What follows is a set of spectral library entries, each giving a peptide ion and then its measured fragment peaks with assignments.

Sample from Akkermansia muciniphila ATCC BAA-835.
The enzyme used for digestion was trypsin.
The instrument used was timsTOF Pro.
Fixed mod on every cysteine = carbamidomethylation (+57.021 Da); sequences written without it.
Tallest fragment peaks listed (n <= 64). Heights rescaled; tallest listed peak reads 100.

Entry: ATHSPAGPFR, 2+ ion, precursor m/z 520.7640
1040.526|100.0 <precursor>
644.348|90.2 <y6>
731.379|58.4 <y7>
1022.514|39.0
868.439|33.8 <y8>
434.722|33.4 <y8 2+>
1042.496|21.8
397.184|17.1 <b4>
538.285|12.9
485.248|12.9 <y9 2+>
798.390|9.4
442.239|9.3
1043.449|9.2
310.154|8.5 <b3>
850.433|7.9 <y8-H2O>
717.874|7.4
987.474|7.0
565.271|6.6 <b6>
503.256|6.5
1040.591|6.3
1023.454|6.2
711.381|6.2
419.238|6.1 <y3>
939.405|6.0
598.302|5.7
427.240|5.4
951.483|5.1 <y9-H2O>
957.476|5.0
266.121|4.6
503.748|4.5
593.791|4.4
481.233|4.4
627.324|4.4 <y6-NH3>
464.228|4.3
638.347|4.1
741.366|4.1
697.333|3.9
652.851|3.8
499.214|3.7
868.450|3.7
513.297|3.6
685.382|3.6
486.305|3.6
225.100|3.5
626.342|3.3
367.176|3.3
240.140|3.2
288.205|3.2
501.282|3.2
292.143|3.1 <b3-H2O>
351.167|3.1 <b8-H2O 2+>
354.138|3.1
490.736|3.1
466.742|3.0
268.130|2.8
451.153|2.8
240.118|2.8
594.311|2.8
701.392|2.7
404.225|2.7
839.423|2.7
352.182|2.6
366.195|2.6 <y7 2+>
430.215|2.6
How sure: near certain

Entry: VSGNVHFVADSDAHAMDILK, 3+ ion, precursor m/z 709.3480
2126.024|100.0 <precursor>
2026.952|10.8 <y19>
1669.785|8.9 <y15>
1753.760|6.0 <b17>
835.898|5.8
877.886|3.9
2129.494|3.6
690.385|3.5 <y6>
1866.835|3.3 <b18>
1401.670|3.2
704.004|2.9
970.453|2.9 <y18 2+>
1372.602|2.7
590.292|2.5
1481.725|2.5
373.277|2.4 <y3>
1399.615|2.3
1839.833|2.2
898.486|2.2 <y8>
641.638|2.1
677.796|2.0
754.345|1.9 <b15 2+>
1651.782|1.9 <y15-H2O>
358.169|1.7 <b4>
827.446|1.7 <y7>
595.296|1.6
440.212|1.6 <b5-NH3>
457.236|1.5 <b5>
884.878|1.5
1013.982|1.5 <y19 2+>
1237.655|1.5
693.835|1.4
1027.544|1.4
815.405|1.4
704.834|1.4
647.979|1.4
566.306|1.4
667.856|1.4
1417.805|1.4
244.098|1.3
567.298|1.3
766.876|1.3 <y14 2+>
642.289|1.2
647.655|1.2
674.392|1.2
665.330|1.2
849.191|1.2
935.448|1.2
692.314|1.2
719.329|1.1
644.308|1.1
648.628|1.1
429.215|1.1
740.347|1.1
540.253|1.1
752.374|1.1
654.344|1.0
685.649|1.0
How sure: near certain

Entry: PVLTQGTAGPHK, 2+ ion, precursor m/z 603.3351
896.451|100.0 <y9>
795.407|44.0 <y8>
594.325|41.4 <precursor-H2O 2+>
667.352|39.3 <y7>
1009.539|31.4 <y10>
505.276|23.0 <y10 2+>
509.284|21.0 <y5>
438.248|18.4 <y4>
778.387|15.9 <y8-NH3>
393.249|15.4 <b4-H2O>
311.215|14.1
411.261|12.4 <b4>
539.318|12.3 <b5>
310.213|10.0 <b3>
759.391|9.6
381.220|9.2 <y3>
517.281|8.3
496.268|8.1 <y10-H2O 2+>
825.434|8.0 <b9>
554.813|7.5 <y11 2+>
878.438|7.2 <y9-H2O>
216.141|7.2
594.834|7.1 <precursor-NH3 2+>
343.226|6.9
991.526|6.6 <y10-H2O>
879.374|6.3
522.287|6.0 <b5-NH3>
402.703|5.9
411.282|5.9
284.995|5.8
595.742|5.7
403.198|5.6
449.236|5.5
453.734|5.4
542.295|5.2
335.127|5.1
530.282|5.1 <b11 2+>
358.151|5.0
610.332|5.0 <y6>
606.171|4.8
448.737|4.6 <y9 2+>
284.173|4.6 <y2>
197.127|4.4 <b2>
405.212|4.4
530.770|4.4
631.295|4.4
837.448|4.3
778.345|4.2
410.275|4.1
722.370|4.0
769.337|3.9
539.789|3.8
566.298|3.8
1078.587|3.8
545.808|3.7 <y11-H2O 2+>
649.305|3.6
596.256|3.5
879.468|3.5
363.171|3.5
585.818|3.5
539.293|3.4
366.237|3.4
664.334|3.4
897.547|3.4
How sure: near certain